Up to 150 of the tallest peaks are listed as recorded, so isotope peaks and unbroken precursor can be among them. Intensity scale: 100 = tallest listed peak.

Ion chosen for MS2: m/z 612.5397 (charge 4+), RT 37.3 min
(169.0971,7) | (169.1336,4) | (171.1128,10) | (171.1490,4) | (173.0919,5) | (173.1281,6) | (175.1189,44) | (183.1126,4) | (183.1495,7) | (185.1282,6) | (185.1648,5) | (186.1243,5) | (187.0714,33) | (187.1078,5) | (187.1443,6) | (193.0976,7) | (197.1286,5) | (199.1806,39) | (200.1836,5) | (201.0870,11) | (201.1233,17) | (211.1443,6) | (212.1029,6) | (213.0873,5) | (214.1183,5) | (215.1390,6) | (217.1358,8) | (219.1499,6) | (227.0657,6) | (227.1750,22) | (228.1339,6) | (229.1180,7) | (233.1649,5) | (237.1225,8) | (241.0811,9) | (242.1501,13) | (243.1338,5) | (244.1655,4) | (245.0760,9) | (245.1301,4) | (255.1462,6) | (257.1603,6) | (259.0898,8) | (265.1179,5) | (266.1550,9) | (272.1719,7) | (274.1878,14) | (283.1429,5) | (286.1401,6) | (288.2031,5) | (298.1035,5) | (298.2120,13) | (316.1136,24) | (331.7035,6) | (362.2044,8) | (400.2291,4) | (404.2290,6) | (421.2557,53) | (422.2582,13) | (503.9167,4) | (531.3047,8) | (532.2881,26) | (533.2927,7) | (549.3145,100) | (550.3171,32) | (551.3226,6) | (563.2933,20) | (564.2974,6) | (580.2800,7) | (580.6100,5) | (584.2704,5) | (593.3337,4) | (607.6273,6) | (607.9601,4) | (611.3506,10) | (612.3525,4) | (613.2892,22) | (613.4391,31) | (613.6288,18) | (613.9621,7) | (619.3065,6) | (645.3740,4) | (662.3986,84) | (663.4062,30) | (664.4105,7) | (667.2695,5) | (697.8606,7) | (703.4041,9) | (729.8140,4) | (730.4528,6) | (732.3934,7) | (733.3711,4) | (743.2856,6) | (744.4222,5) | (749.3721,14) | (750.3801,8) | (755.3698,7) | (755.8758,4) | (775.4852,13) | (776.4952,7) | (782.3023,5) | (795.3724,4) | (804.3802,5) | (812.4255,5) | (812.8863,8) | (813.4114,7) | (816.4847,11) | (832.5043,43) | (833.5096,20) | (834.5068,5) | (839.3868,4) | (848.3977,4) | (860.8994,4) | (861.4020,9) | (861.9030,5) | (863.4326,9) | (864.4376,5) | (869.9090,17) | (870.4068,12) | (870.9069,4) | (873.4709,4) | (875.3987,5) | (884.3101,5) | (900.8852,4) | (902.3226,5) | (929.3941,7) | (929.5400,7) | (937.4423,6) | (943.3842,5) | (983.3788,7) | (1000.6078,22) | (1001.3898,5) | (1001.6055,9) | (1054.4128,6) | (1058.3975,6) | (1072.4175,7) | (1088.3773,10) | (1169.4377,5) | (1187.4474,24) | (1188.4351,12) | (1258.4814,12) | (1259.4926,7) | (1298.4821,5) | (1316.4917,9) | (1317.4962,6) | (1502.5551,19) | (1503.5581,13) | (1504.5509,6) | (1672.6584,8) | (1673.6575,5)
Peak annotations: 175.1189 -> y1 +R, 274.1878 -> y2 +V, 421.2557 -> y3 +F, 549.3145 -> y4 +Q, 662.3986 -> y5 +L, 331.7035 -> y5++, 775.4852 -> y6 +L, 832.5043 -> y7 +G, 187.0714 -> b2 +GE, 316.1136 -> b3 +E, 1088.3773 -> b9, 1187.4474 -> b10 +V, 1258.4814 -> b11 +A, 1502.5551 -> b13 +ED, 1672.6584 -> b15 +LG, 257.1603 -> y2-NH3, 404.2290 -> y3-NH3, 531.3047 -> y4-H2O, 532.2881 -> y4-NH3, 645.3740 -> y5-NH3, 298.1035 -> b3-H2O, 1169.4377 -> b10-H2O, 171.1128 -> internal VA, 173.0919 -> internal AE-CO, 199.1806 -> internal LL-CO, 201.0870 -> internal AE, 201.1233 -> internal DL-CO, 227.0657 -> internal ED-H2O, 227.1750 -> internal LL, 229.1180 -> internal DL, 242.1501 -> internal LQ, 245.0760 -> internal ED, 286.1401 -> internal DVA, 200.1836 -> internal LL-CO isotope, 422.2582 -> y3 isotope, 533.2927 -> y4-NH3 isotope, 550.3171 -> y4 isotope, 551.3226 -> y4 2nd isotope, 663.4062 -> y5 isotope, 664.4105 -> y5 2nd isotope, 776.4952 -> y6 isotope, 833.5096 -> y7 isotope, 834.5068 -> y7 2nd isotope, 1259.4926 -> b11 isotope, 1503.5581 -> b13 isotope, 1504.5509 -> b13 2nd isotope, 1673.6575 -> b15 isotope
Sequence: GEEEEFDHDVAEDLGLLQFVR (confidence 99%)
Mods: none; Matched intensity: 54%; Bonds covered: 13 of 20; Order not fixed by the main ion series: G1-E2, E4-D9, E12-D13

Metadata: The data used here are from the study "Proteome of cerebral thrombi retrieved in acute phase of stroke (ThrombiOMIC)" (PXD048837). Species of origin: Homo sapiens. Proteomic profiling of cerebral thrombi retrieved by mechanical thrombectomy from acute ischemic stroke patients with large vessel occlusion, aimed at finding biomarkers of clinical outcome and understanding stroke physiopathology. Thrombus lysates were separated into gel portions (130-40 kDa and 40-15 kDa) and analysed by label-free LC-MS/MS; these runs are the 130-40 kDa portion of six thrombi. Experimental condition: material: cerebral thrombus; clinical group: acute ischemic stroke with large vessel occlusion; treatment: mechanical thrombectomy; extract: gel portion 130-40 kDa, in-gel tryptic digest. The protease used was trypsin. Tandem mass spectra were obtained on Q Exactive by means of HCD fragmentation.